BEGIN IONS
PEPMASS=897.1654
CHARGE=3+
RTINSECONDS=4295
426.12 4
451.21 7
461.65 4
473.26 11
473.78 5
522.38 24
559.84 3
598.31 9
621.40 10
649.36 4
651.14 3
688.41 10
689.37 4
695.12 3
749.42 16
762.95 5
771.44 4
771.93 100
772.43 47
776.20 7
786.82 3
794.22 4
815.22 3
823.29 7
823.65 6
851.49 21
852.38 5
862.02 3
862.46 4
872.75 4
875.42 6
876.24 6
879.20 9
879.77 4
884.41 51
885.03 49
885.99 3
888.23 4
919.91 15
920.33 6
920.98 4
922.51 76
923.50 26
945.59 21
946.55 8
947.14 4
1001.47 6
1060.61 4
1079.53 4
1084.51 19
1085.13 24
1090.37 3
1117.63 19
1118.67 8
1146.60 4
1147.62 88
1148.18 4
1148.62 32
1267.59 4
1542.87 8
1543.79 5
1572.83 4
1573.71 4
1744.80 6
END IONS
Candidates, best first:
1. (tmtpro)-AGVGVYAPQPGN(deam)GVGDPVQVAK(tmtpro) (95%)
PTMs: a TMTpro tag on the N-terminus, deamidation on N12 and a TMTpro tag on K22; Chemical formula: C108[13C]14H195N27[15N]4O36; Calculated monoisotopic mass: 2688.4732 Da; Precursor error: +0.4 ppm; Protein's organism: Streptomyces formicae; Order taken from the database: A1-V3, G4-V5, P8-Q9, P10-G11, N12-V14, P17-V18
Matched peaks: y1 = 451.21; y2 = 522.38; y3 = 621.40; y4 = 749.42; y6 = 945.59; y6^2 = 473.26; y7 = 1060.61; y8 = 1117.63; y11^2 = 695.12; y13 = 1542.87; y13^2 = 771.93; y15^2 = 884.41; y16^2 = 919.91; y19^2 = 1079.53; b5 = 688.41; b6 = 851.49; b7 = 922.51; b9 = 1147.62; b14 = 1572.83; b14^2 = 786.82; b16 = 1744.80; b20^2 = 1084.51; y13-H2O^2 = 762.95; y15-H2O^2 = 875.42; b5+i = 689.37; b6+i = 852.38; b7+i = 923.50; y6+i = 946.55; y8+i = 1118.67; y13+i = 1543.79; b14+i = 1573.71

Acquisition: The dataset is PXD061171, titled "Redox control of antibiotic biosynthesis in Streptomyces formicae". Taxon: Streptomyces formicae. Experimental condition: material: whole-cell biomass; medium: SFM agar; time: 5 days growth. Digestion: trypsin. Tandem mass spectra were obtained on Orbitrap Eclipse by means of CID fragmentation. Fragment tolerance: 0.5 m/z.